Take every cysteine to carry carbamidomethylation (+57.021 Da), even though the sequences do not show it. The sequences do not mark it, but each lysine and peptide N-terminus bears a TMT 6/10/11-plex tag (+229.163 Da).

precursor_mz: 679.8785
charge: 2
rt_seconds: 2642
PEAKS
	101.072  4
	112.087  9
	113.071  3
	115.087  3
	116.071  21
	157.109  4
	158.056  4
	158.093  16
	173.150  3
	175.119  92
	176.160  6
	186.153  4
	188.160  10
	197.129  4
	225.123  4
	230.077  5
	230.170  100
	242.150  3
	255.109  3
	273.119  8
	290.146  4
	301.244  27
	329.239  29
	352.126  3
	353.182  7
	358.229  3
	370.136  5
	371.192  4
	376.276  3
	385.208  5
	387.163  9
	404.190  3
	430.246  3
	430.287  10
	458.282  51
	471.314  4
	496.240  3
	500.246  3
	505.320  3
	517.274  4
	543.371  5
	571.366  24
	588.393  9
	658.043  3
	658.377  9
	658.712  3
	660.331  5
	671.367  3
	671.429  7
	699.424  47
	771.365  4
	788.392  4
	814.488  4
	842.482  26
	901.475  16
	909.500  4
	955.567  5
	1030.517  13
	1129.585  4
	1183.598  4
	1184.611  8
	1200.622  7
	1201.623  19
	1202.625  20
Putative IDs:
1) VELQE(+14.02)LNDR (prob. 90%)
Modifications: methylation on E5
Molecular formula: C55[13C]4H100N15[15N]O20
Theoretical neutral mass: 1357.7404 Da
Bond coverage: 8 of 8
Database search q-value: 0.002
Precursor neutral mass: 1357.742 Da
Order not fixed by the main ion series: none
Fragment matches: imm Q 101.072; imm R-NH3 112.087; y1-H2O 157.109; y1-NH3 158.093; y1 175.119; ND internal 230.077; whole tag 230.170; LQ internal 242.150; y2-NH3 273.119; y2 290.146; a1 301.244; b1 329.239; ELQ-H2O internal 353.182; ELQ internal 371.192; LQE(+14.02) internal 385.208; y3-NH3 387.163; y3 404.190; a2 430.287; b2 458.282; y4-NH3 500.246; y4 517.274; a3 543.371; b3 571.366; y5 660.331; precursor-NH3 2+ 671.367; a4 671.429; b4 699.424; y6-NH3 771.365; y6 788.392; a5 814.488; b5 842.482; y7 901.475; b6 955.567; y8 1030.517

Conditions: Sample origin: Mus musculus. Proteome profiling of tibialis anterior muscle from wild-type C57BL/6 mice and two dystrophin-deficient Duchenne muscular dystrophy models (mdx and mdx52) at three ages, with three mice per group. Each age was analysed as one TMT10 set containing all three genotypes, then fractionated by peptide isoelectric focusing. Experimental condition: strain: C57BL/6 background; material: tibialis anterior muscle; health: mixed: healthy and Duchenne muscular dystrophy models; time: 16 weeks of age; multiplexed genotypes: wild type, mdx, mdx52 (3 mice each); fraction: IEF fraction 36. Protein cleavage by trypsin. The instrument in this experiment was Q Exactive; ions were fragmented by HCD.